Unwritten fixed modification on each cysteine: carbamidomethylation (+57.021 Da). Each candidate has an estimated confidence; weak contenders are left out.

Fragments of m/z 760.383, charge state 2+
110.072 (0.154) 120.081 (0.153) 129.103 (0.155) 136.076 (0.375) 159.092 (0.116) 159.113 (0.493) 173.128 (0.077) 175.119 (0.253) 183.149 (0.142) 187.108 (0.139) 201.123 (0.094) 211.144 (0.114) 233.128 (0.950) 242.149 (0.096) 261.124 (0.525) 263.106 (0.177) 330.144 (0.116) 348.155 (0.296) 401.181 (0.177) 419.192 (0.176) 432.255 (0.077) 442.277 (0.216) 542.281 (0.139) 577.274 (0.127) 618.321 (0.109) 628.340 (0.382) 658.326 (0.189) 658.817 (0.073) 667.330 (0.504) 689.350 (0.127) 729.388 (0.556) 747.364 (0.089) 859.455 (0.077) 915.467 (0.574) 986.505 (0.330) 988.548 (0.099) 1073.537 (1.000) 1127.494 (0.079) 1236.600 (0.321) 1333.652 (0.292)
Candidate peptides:
#1 SVPYSAWTGEGPLR: firm, 99%
Formula: C69H102N18O21
Monoisotopic mass: 1518.7467 Da
Explained intensity: 80%
Backbone bonds with an ion: 9 of 13
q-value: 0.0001
Protein: Glycosyl transferase, group 1 family protein (MXAN_7445, Q1CVM3)
Protein positions: 217-230
Organism: Myxococcus xanthus
Residues the ladder does not order: S1-V2, G9-E10, G11-L13
Annotated peaks: immonium Y = 136.076, immonium W = 159.092, a2 = 159.113, y1 = 175.119, int(PL-CO) = 183.149, b2 = 187.108, int(PL) = 211.144, int(PY-CO) = 233.128, int(PY) = 261.124, int(PYS-H2O) = 330.144, int(PYS) = 348.155, int(PYSA) = 419.192, y4 = 442.277, y6 = 628.340, y12-H2O²⁺ = 658.326, y12-NH3²⁺ = 658.817, y12²⁺ = 667.330, y7 = 729.388, y8 = 915.467, y9 = 986.505, y10 = 1073.537, y11 = 1236.600, y12 = 1333.652

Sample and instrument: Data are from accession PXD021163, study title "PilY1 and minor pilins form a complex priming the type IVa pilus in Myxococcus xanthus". Derived from Myxococcus xanthus DK 1622. Sample conditions: strain: DK1622 derivative. Protease for the digest: trypsin. The mass spectrometer used for acquisition was Q Exactive.